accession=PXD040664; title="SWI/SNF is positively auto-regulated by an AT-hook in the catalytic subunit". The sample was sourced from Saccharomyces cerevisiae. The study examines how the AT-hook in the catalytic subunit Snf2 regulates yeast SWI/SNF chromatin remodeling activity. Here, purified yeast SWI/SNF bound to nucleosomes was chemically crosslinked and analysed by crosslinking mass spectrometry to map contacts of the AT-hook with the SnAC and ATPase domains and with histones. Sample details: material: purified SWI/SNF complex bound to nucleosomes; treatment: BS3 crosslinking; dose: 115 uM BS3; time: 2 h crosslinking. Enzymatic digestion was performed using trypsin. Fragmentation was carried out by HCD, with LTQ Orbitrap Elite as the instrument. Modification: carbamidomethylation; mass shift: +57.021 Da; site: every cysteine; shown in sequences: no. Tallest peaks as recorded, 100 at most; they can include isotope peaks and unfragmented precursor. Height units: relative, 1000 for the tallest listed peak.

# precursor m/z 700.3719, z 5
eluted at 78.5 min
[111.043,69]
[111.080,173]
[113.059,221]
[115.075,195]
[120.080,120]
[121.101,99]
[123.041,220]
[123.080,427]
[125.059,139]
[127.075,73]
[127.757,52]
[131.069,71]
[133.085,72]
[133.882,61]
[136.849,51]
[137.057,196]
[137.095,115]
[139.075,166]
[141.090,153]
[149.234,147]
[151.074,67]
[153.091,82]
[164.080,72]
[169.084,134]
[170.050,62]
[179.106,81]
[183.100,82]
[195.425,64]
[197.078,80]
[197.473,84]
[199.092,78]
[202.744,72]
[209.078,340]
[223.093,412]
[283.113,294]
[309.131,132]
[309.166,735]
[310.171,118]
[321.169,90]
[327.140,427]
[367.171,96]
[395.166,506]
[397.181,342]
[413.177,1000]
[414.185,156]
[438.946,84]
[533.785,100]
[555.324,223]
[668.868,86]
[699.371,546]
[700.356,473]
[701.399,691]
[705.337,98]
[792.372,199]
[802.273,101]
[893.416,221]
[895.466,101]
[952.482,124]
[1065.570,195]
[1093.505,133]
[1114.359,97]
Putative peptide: IRGIDPQDGLVLSVAGQTETLIQEATSEDNLSK
Estimated probability: 90%
Other candidates: none close
Chemical formula: C148H249N41O56
Precursor error: +9.5 ppm
Share of listed intensity explained: 11%
From protein: Serine/threonine-protein kinase MEC1 (MEC1, P38111)
Protein positions: 2327-2359
Precursor neutral mass: 3496.823 Da
Explained peaks: 555.324 b5, 705.337 y6, 792.372 y7, 893.416 y8, 895.466 b8, 952.482 b9, 1065.570 b10, 1093.505 y10